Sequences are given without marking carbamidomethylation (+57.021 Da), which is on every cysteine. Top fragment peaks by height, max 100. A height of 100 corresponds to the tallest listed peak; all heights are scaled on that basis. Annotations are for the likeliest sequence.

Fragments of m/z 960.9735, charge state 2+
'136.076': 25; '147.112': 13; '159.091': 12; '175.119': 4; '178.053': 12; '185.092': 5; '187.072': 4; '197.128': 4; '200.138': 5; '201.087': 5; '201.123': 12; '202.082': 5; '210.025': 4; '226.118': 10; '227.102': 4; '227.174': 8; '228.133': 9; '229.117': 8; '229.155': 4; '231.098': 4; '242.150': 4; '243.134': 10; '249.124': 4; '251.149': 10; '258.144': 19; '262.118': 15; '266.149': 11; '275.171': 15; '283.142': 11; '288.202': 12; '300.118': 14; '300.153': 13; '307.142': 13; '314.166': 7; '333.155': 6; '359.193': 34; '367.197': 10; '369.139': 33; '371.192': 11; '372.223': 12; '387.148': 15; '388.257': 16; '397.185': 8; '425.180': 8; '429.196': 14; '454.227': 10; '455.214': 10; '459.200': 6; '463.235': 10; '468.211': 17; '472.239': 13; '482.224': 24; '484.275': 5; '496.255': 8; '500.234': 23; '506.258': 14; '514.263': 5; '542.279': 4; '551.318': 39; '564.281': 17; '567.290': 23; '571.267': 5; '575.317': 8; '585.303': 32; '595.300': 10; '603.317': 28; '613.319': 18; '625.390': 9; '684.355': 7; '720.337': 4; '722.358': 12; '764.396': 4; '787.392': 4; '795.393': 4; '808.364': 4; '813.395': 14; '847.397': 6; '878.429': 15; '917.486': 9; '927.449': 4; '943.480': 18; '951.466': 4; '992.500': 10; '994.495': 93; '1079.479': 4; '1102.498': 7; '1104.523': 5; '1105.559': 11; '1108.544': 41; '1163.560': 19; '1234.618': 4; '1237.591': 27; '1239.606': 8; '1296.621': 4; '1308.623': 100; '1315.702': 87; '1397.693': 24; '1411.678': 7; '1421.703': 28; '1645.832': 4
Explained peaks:
136.076  Imm-Y
147.112  y1
187.072  internal-AD
201.087  b2
201.123  internal-DL-CO
227.174  internal-LL
229.117  internal-DL
242.150  internal-IQ
258.144  y2-NH3
275.171  y2
300.153  internal-ADL
369.139  b4-H2O
371.192  internal-AADL
387.148  b4
388.257  y3
472.239  a5
482.224  b5-H2O
500.234  b5
551.318  y4
595.300  b6-H2O
613.319  b6
684.355  b7
720.337  internal-PCSVYI
795.393  b8-H2O
813.395  b8
927.449  b9
994.495  y8
1108.544  y9
1237.591  y10
1308.623  y11
1421.703  y12
Ranked matches:
1) EAADLLAENPCSVYIQK (prob. 0.99)
PTMs: only the fixed ones
Formula: C83H133N21O29S
Calculated monoisotopic mass: 1919.9299 Da
Explained intensity: 46%
Cleavages seen: 11 of 16
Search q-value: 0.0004
Protein: Cullin family profile domain-containing protein (NEMVEDRAFT_v1g178205, A7RI48)
Location: 220-236
Taxon: Nematostella vectensis

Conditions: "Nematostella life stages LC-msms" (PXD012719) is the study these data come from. Derived from Nematostella vectensis. The digestion used trypsin. Instrument of acquisition: Q Exactive. Where isotope peaks gave a fragment's charge, it was converted to its singly charged m/z.